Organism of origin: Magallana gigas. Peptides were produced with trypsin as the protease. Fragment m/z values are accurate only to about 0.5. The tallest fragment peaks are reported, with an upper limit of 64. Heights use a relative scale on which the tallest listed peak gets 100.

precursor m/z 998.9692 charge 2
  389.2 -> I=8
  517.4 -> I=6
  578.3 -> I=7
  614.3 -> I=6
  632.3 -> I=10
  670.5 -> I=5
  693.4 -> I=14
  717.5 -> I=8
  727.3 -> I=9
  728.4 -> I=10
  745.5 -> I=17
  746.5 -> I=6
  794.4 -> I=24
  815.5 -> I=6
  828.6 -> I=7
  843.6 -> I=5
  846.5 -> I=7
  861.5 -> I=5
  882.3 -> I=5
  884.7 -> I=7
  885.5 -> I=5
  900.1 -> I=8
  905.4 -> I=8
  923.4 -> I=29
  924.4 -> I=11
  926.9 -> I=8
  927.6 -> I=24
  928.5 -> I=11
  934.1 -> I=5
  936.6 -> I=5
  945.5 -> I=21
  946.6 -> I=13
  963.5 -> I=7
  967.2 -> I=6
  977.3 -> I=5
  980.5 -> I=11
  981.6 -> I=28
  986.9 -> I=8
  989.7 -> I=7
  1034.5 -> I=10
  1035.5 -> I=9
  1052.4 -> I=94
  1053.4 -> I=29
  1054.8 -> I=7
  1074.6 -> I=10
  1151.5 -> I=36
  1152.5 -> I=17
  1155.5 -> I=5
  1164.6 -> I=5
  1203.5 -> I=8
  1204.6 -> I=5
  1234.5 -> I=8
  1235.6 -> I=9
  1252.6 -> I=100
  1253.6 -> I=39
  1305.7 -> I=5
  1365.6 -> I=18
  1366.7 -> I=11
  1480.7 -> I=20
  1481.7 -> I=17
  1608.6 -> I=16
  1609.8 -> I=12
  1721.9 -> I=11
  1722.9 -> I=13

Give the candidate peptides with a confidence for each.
{"FQIQDITVEETDNSETK": "99%"}

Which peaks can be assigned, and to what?
389.2	b3
517.4	b4
578.3	y5
614.3	b5-H2O
632.3	b5
693.4	y6
717.5	a6
727.3	b6-H2O
728.4	b6-NH3
745.5	b6
746.5	b6 isotope
794.4	y7
846.5	b7
861.5	y15++
905.4	y8-H2O
923.4	y8
924.4	y8 isotope
927.6	b8-H2O
945.5	b8
946.6	b8 isotope
1034.5	y9-H2O
1052.4	y9
1053.4	y9 isotope
1074.6	b9
1151.5	y10
1152.5	y10 isotope
1203.5	b10
1204.6	b10 isotope
1234.5	y11-H2O
1235.6	y11-NH3
1252.6	y11
1253.6	y11 isotope
1365.6	y12
1366.7	y12 isotope
1480.7	y13
1481.7	y13 isotope
1608.6	y14
1609.8	y14 isotope
1721.9	y15
1722.9	y15 isotope

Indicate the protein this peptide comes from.
Spectrin beta chain (CGI_10013845, K1QFR9), residues 148 to 164; the same sequence is also encoded elsewhere (other genes: 1).

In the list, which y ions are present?
y5, y6, y7, y8, y9, y10, y11, y12, y13, y14 and y15.

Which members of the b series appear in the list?
b3, b4, b5, b6, b7, b8, b9 and b10.

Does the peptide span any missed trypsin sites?
No, none.